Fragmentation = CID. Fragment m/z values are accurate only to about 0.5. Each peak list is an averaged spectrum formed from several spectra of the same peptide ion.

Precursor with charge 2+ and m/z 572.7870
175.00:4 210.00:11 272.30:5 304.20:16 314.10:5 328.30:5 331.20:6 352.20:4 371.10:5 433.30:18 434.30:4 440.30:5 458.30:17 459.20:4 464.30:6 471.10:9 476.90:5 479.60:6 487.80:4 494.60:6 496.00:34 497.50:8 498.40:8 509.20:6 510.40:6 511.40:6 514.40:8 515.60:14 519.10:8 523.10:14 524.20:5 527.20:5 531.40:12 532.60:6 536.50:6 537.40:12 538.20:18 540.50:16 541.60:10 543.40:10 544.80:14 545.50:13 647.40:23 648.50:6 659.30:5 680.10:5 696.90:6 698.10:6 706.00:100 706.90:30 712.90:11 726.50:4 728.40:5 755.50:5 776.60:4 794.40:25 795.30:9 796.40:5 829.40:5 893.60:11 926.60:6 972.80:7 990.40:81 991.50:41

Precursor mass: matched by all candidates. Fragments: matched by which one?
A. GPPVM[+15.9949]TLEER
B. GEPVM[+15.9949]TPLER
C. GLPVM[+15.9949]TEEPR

A (GPPVM[+15.9949]TLEER).

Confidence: very strong, 99%
Ions assigned:
ion	m/z
y2 +ER	304.20
y3 +E	433.30
y5 +TL	647.40
y6 +M[+15.9949]	794.40
y7 +V	893.60
y8 +P	990.40
y8^2	496.00
y3+i	434.30
y5+i	648.50
y6+i	795.30
y8+i	991.50